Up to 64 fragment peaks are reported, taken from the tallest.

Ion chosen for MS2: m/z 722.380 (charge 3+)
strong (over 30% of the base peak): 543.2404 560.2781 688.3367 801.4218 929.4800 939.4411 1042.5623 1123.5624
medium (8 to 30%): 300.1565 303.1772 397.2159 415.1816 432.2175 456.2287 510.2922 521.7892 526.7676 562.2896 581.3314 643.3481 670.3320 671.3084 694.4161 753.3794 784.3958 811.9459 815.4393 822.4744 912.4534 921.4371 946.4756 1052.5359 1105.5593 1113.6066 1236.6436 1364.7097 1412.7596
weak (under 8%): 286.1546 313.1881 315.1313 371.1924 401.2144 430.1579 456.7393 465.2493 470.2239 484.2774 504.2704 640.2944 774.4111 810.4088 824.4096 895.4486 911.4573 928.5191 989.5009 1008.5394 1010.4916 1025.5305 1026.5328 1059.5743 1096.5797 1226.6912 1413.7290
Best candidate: LDADQPLGELALQLQQEQR
Certainty: 99%
Modified residues: none
Formula: C92H153N27O33
Calculated monoisotopic mass: 2164.1124 Da
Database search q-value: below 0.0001
Measured neutral mass: 2164.118 Da
Order taken from the database: D2-A3, Q18-R19
Peak labels: {"y(6)": 801.4218, "y(5)": 688.3367, "y(7)": 929.4800, "y(4)": 560.2781, "b(9)": 939.4411, "b(11)": 1123.5624, "y(8)": 1042.5623, "b(5)": 543.2404, "y(3)": 432.2175, "y(7)-NH3": 912.4534, "y(2)": 303.1772, "y(9)": 1113.6066, "b(10)": 1052.5359, "PLGELA internal": 581.3314, "y(14) 2+": 811.9459, "y(5)-NH3": 671.3084, "PLGEL internal": 510.2922, "b(3)": 300.1565, "b(4)": 415.1816, "b(12)": 1236.6436, "y(12)": 1412.7596, "b(11)-H2O": 1105.5593, "y(6)-NH3": 784.3958, "b(13)": 1364.7097, "b(7)": 753.3794, "y(5)-H2O": 670.3320, "y(8) 2+": 521.7892, "b(9)-H2O": 921.4371, "y(18) 2+": 1026.5328, "ALQ internal": 313.1881, "DADQ internal": 430.1579, "y(2)-NH3": 286.1546, "y(9)-NH3": 1096.5797, "y(10)": 1226.6912, "ADQ internal": 315.1313, "GELA internal": 371.1924, "y(6) 2+": 401.2144, "b(6)": 640.2944, "y(8)-NH3": 1025.5305, "y(7)-H2O": 911.4573, "y(7) 2+": 465.2493, "b(8)": 810.4088}

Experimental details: Species of origin: Myxococcus xanthus DK 1622. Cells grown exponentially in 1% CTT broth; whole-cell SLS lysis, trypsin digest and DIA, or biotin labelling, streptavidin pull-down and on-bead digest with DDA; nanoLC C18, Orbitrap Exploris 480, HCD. Recorded for this sample: strain: DK1622 background; material: cells. Proteins were cut into peptides with trypsin. Spectra were acquired by HCD fragmentation; the instrument was Orbitrap Exploris 480.